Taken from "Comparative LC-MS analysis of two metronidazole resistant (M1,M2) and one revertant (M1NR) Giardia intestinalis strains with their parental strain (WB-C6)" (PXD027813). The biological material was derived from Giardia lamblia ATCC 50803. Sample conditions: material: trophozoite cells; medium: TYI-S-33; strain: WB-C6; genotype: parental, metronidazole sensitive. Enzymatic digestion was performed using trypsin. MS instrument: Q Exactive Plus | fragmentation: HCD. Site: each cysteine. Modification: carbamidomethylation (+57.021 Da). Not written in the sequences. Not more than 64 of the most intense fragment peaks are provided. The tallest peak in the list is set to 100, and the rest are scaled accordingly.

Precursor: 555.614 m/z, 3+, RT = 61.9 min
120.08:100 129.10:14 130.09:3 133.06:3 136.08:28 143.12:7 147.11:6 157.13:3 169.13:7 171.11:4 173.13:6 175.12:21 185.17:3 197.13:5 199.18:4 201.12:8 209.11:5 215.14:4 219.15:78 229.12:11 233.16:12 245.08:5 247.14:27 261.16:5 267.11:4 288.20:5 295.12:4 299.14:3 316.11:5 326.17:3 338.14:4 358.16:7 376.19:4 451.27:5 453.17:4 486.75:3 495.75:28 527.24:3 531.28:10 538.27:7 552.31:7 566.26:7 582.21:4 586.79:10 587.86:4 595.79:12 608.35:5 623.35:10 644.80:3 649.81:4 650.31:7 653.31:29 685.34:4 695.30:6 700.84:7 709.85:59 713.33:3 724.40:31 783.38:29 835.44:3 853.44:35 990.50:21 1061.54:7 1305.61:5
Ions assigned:
175.12  y1 +R
288.20  y2 +I
552.31  y4 +TY
623.35  y5 +A
724.40  y6 +T
853.44  y7 +E
990.50  y8 +H
495.75  y8++
1061.54  y9 +A
531.28  y9++
595.79  y10++ +E
1305.61  y11 +D
653.31  y11++
709.85  y12++ +L
783.38  y13++ +F
247.14  b2 +VF
486.75  y8-H2O++
586.79  y10-H2O++
644.80  y11-NH3++
700.84  y12-H2O++
219.15  a2
201.12  int LD-CO
209.11  int AH
229.12  int LD
233.16  int FL-CO
245.08  int DE
261.16  int FL
267.11  int HE
316.11  int DEA
338.14  int EAH
358.16  int LDE
376.19  int FLD
453.17  int DEAH
120.08  immonium F
136.08  immonium Y
Suggested sequence: VFLDEAHETATYIR
Certainty: near certain
Molecular formula: C75H113N19O24 | Explained intensity: 82% | Bond coverage: 12 of 13 | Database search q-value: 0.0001 | Order taken from the database: T11-Y12